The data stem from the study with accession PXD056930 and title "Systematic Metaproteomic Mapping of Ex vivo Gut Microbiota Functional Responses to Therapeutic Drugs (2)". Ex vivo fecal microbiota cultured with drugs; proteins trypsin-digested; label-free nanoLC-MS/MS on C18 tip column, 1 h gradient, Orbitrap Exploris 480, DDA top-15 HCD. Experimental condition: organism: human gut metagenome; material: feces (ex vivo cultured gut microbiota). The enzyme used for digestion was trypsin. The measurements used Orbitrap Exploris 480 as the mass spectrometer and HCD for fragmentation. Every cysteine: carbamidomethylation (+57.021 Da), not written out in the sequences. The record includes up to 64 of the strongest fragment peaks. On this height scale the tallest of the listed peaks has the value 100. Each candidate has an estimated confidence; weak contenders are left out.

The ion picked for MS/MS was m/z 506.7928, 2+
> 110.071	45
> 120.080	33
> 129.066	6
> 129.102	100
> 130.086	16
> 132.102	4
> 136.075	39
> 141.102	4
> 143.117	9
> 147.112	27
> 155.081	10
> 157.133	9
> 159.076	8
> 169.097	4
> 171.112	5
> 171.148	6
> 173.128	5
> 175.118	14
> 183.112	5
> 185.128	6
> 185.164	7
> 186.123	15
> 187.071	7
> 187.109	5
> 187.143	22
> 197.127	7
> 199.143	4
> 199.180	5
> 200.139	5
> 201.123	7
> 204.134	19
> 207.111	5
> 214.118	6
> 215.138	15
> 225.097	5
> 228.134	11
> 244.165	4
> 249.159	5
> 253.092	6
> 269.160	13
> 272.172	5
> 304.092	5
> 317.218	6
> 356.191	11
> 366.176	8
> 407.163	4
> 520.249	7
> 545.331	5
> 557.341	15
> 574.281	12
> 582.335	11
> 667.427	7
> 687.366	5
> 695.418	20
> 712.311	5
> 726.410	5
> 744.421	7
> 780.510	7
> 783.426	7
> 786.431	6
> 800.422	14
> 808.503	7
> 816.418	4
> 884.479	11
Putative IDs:
1. KTGGVTISHL (90%)
Formula: C44H77N13O14
Calculated monoisotopic mass: 1011.5713 Da
Explained intensity: 14%
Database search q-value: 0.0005
Neutral mass: 1011.571 Da
Specificity: one end was not made by the enzyme
Order not shown by the fragments: G4-I7
Peak labels: 110.071: immonium H, 269.160: y2, 884.479: y9, 356.191: y3, 783.426: y8, 744.421: b8, 726.410: y7, 132.102: y1